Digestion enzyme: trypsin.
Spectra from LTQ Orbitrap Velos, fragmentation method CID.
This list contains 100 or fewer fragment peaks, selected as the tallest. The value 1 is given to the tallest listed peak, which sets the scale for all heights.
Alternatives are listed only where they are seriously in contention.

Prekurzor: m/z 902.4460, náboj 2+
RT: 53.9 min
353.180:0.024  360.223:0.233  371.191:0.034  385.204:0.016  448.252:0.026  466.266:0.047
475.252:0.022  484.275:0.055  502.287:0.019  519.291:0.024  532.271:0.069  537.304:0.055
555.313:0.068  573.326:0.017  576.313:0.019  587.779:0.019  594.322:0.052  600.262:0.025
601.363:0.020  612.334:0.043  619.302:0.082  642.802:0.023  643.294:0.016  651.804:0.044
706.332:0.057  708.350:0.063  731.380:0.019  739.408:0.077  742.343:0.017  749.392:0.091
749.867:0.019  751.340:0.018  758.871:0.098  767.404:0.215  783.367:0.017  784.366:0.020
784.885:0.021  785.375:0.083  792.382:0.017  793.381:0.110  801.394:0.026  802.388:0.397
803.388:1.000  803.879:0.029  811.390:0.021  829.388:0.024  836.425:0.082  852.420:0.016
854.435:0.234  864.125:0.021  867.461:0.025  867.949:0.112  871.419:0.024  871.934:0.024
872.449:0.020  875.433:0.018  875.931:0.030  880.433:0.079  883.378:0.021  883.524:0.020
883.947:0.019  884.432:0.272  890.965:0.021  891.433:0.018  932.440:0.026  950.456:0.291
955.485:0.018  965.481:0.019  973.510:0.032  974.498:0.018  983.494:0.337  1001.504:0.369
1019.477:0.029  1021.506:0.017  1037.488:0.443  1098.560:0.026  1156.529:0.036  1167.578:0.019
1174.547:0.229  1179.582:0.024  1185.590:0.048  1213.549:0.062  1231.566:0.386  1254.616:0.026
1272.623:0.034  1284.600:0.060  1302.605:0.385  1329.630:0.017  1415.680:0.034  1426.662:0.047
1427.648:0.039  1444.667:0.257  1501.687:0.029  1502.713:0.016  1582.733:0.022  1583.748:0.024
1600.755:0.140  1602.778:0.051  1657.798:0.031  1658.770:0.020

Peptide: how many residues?
A total of 19 residues.

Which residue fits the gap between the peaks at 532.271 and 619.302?
Gap 87.031: serine (S), residue mass 87.032.

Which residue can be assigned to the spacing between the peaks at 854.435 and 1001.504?
That is a gap of 147.069, so it matches phenylalanine (F) (residue mass 147.068).

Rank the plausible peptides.
TVSTIAGHSFPSSGDGVGK [near certain, 99%]

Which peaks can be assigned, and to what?
y4 = 360.223; b4-H2O = 371.191; y5 = 475.252; b5-H2O = 484.275; b5 = 502.287; y6 = 532.271; b6-H2O = 555.313; b6 = 573.326; y12 2+ = 587.779; b7-H2O = 612.334; y7 = 619.302; y14-H2O 2+ = 642.802; y14-NH3 2+ = 643.294; y14 2+ = 651.804; y8 = 706.332; y15 2+ = 708.350; a8 = 739.408; b16-H2O 2+ = 742.343; b8-H2O = 749.392; y16-H2O 2+ = 749.867; y16 2+ = 758.871; b8 = 767.404; y9-H2O = 785.375; y17-H2O 2+ = 793.381; y17 2+ = 802.388; y9 = 803.388; b18 2+ = 829.388; b9-H2O = 836.425; b9 = 854.435; y10-H2O = 932.440; y10 = 950.456; a10 = 973.510; b10-H2O = 983.494; b10 = 1001.504; y11-H2O = 1019.477; y11 = 1037.488; b11 = 1098.560; y12-H2O = 1156.529; b12-H2O = 1167.578; y12 = 1174.547; b12 = 1185.590; y13-H2O = 1213.549; y13 = 1231.566; b13-H2O = 1254.616; b13 = 1272.623; y14-H2O = 1284.600; y14 = 1302.605; b14 = 1329.630; y15 = 1415.680; b15-H2O = 1426.662; b15 = 1444.667; b16 = 1501.687; b17-H2O = 1582.733; b17-H2O M+1 = 1583.748; b17 = 1600.755

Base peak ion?
That's y9 at m/z 803.388, in other words the last 9 residues (PSSGDGVGK), charge 1+.